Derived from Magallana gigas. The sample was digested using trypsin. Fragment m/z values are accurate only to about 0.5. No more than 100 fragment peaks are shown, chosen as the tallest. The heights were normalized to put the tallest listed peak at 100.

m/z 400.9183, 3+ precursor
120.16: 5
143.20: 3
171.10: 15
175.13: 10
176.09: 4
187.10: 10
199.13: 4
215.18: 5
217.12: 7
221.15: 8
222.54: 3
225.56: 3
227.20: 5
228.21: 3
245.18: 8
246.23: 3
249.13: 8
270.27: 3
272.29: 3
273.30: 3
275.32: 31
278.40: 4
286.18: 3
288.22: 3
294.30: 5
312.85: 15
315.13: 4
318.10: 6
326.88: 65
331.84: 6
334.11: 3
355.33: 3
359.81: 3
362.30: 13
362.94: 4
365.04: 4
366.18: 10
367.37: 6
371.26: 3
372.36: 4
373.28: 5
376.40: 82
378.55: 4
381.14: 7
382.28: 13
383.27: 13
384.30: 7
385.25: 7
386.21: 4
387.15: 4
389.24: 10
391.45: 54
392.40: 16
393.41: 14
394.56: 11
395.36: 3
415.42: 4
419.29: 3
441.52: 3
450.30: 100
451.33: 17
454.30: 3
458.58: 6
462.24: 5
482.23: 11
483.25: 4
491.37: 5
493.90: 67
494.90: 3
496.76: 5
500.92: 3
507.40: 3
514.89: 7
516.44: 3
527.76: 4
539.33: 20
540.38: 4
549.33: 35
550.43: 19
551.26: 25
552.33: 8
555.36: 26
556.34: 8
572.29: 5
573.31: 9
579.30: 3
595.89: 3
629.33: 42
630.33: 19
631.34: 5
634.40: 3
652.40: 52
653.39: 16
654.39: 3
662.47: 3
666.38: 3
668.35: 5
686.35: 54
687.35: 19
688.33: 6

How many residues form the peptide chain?
11 residues long.

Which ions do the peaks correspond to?
m/z 450.30: y4
m/z 549.33: y5
m/z 275.32: y5^2
m/z 662.47: y6
m/z 493.90: y9^2
m/z 215.18: b2
m/z 371.26: b3
m/z 539.33: b5
m/z 652.40: b6
m/z 326.88: b6^2
m/z 376.40: b7^2
m/z 187.10: a2
m/z 120.16: immonium F
m/z 451.33: y4+i
m/z 540.38: b5+i
m/z 653.39: b6+i

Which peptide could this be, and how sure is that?
TLRPALVGVFK
Assignment confidence: 99%

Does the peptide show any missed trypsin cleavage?
None.

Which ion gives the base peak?
The signal at m/z 450.30 corresponds to y4, namely the last 4 residues (GVFK), charge 1+.